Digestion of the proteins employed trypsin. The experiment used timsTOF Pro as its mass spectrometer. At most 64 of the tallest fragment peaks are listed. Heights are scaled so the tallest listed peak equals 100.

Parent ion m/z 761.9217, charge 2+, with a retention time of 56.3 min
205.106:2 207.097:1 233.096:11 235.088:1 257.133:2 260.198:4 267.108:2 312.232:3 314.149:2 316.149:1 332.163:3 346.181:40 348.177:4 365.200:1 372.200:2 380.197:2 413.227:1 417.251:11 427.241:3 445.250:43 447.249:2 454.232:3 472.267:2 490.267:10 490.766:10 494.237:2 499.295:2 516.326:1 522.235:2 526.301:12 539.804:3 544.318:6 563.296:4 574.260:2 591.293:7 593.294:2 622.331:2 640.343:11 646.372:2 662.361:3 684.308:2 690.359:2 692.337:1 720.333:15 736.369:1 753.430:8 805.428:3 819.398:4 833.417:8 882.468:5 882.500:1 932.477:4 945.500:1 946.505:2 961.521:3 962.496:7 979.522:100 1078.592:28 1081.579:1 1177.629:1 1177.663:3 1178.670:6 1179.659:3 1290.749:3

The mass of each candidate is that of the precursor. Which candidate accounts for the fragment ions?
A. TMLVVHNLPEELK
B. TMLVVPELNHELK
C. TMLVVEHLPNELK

Selected: B, TMLVVPELNHELK. Totals of matched b and y ions: 11 for A, 15 for B and 11 for C.

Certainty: firm, 99%
What each peak is:
233.096 → b2
260.198 → y2
267.108 → internal HE
312.232 → internal LVV
346.181 → b3
380.197 → internal HEL
427.241 → b4-H2O
445.250 → b4
454.232 → internal PELN
490.267 → y8++
490.766 → y8++ iso1
494.237 → internal ELNH
516.326 → a5
526.301 → y4
539.804 → y9++
544.318 → b5
591.293 → internal PELNH
622.331 → y5-H2O
640.343 → y5
720.333 → internal PELNHE
753.430 → y6
882.468 → y7
961.521 → y8-H2O
962.496 → y8-NH3
979.522 → y8
1078.592 → y9
1177.663 → y10
1290.749 → y11